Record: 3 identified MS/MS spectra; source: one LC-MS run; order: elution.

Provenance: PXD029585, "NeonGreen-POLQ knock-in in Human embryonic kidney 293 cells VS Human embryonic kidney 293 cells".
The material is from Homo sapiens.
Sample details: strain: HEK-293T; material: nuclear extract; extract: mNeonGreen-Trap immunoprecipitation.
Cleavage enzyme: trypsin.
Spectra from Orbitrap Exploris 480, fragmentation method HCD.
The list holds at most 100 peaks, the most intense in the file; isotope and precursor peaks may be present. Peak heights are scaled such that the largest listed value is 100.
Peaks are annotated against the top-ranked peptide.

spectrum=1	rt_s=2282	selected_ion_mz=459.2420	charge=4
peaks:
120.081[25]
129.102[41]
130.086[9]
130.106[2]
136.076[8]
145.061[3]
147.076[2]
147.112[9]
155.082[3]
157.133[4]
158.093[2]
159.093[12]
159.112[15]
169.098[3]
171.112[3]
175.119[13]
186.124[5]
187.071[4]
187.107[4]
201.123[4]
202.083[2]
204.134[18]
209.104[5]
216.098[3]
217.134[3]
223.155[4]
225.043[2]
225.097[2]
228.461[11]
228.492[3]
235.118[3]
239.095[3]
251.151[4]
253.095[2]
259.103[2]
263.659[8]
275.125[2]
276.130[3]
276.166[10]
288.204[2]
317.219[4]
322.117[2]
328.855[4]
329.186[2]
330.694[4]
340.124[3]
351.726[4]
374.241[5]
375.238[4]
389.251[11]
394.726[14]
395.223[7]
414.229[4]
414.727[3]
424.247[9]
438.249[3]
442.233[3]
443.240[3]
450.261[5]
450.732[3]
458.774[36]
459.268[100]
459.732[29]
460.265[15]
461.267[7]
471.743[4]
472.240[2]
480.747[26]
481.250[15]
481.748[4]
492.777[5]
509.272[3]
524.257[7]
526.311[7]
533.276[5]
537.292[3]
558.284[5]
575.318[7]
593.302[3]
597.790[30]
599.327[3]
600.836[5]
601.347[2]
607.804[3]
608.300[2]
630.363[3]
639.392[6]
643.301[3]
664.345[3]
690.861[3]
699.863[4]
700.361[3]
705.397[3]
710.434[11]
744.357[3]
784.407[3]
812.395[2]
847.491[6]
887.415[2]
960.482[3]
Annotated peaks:
y1 +K 147.112
y2 +G 204.134
y3 +I 317.219
y3(2+) 159.112
y4 +G 374.241
y6 +NS 575.318
b5 630.363
b8 +NTD 960.482
b8(2+) 480.747
b9(2+) +L 537.292
y1-18 129.102
y1-17 130.086
y2-18 186.124
y2-17 187.107
y6-17 558.284
y8-17 744.357
b7-18(2+) 414.229
b8-18(2+) 471.743
internal-NSG 259.103
Imm-F 120.081
y1-18+i 130.106
b7-18(2+)+i 414.727
b8-18(2+)+i 472.240
b8(2+)+i 481.250
b8(2+)+2i 481.748
Likeliest peptide: RKTPFNTDLGENSGIGK, 99%
Species: Homo sapiens

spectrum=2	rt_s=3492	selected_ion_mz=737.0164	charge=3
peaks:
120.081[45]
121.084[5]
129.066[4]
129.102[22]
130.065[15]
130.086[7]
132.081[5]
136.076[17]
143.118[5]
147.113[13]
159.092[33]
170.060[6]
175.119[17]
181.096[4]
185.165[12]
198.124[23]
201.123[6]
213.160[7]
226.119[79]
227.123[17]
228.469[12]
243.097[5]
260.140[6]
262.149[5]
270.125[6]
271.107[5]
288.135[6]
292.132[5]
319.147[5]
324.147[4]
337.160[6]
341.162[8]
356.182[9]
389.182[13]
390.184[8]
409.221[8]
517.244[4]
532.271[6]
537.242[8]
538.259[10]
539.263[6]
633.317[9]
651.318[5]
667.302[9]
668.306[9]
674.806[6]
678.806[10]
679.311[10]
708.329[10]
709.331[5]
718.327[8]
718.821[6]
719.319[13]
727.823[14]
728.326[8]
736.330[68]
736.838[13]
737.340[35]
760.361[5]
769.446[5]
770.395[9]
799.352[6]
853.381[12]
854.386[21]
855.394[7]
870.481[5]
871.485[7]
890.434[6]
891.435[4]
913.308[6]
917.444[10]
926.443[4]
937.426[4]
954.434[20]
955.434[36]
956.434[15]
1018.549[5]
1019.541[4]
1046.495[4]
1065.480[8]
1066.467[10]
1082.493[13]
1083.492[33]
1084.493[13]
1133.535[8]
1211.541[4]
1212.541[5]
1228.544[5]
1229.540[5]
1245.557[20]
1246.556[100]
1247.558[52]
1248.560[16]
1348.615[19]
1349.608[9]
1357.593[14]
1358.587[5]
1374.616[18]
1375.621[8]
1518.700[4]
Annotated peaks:
y1 +K 147.113
y5 532.271
y6 +T 633.317
y8 +FH 917.444
y9 +E 1046.495
y10 +S 1133.535
y12 +TN 1348.615
y12(2+) 674.806
y14 +GI 1518.700
y16(2+) +FN 890.434
b2 +WT 288.135
y1-18 129.102
y1-17 130.086
y2-17(2+) 130.065
y11-18 1229.540
b2-18 270.125
b3-18 341.162
a2 260.140
Imm-F 120.081
Imm-W 159.092
Imm-F+i 121.084
y12+i 1349.608
Likeliest peptide: WTAAFNGITNSEFHTGQAEK, 99%
Species: Homo sapiens
Looks chimeric with: PQYQTWEEFSR/2 at m/z 735.84, with y1 175.119, b2 226.119, y2 262.149, b3 389.182, y3 409.221, y4 538.259, y5 667.302, y6 853.381, y7 954.434, y8 1082.493, y9 1245.557

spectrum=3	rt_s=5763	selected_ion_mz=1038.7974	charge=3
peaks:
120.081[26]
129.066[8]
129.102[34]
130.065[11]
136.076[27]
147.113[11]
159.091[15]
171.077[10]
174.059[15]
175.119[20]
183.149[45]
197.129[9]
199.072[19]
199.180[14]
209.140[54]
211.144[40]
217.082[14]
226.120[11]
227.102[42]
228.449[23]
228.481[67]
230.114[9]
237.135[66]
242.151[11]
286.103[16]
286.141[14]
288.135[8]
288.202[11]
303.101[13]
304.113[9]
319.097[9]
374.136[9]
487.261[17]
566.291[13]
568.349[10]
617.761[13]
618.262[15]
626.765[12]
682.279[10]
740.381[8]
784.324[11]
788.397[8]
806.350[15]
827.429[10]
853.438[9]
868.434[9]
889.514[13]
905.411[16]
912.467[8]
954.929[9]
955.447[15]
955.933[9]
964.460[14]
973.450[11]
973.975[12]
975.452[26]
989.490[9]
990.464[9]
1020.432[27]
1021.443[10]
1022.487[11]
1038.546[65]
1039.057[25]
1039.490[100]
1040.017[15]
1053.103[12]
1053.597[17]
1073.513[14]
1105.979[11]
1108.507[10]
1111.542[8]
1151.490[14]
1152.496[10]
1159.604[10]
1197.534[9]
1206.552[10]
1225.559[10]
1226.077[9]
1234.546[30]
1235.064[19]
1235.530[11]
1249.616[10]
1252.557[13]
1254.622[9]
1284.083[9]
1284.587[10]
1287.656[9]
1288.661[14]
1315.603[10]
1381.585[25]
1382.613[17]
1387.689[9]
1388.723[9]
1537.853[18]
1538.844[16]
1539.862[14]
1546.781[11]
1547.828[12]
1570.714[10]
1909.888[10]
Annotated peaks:
b2 +HV 237.135
b7 806.350
b8 +V 905.411
b9 +D 1020.432
b10 +M 1151.490
b11(2+) +T 626.765
b12 +E 1381.585
b19(2+) 1105.979
b22(2+) +LSG 1234.546
b23(2+) +V 1284.083
y2-18 227.102
y18-18(2+) 973.450
b11-18(2+) 617.761
b11-17(2+) 618.262
b12-18(2+) 682.279
b17-18(2+) 954.929
b21-17(2+) 1197.534
b22-18(2+) 1225.559
a2 209.140
internal-ESS-18 286.103
internal-LGD 286.141
internal-ESS 304.113
Imm-F 120.081
b9+i 1021.443
b10+i 1152.496
b23(2+)+i 1284.587
Likeliest peptide: HVPNNEDVDMTELGDLFM(ox)HLSGVESSEP, 90%
Species: Homo sapiens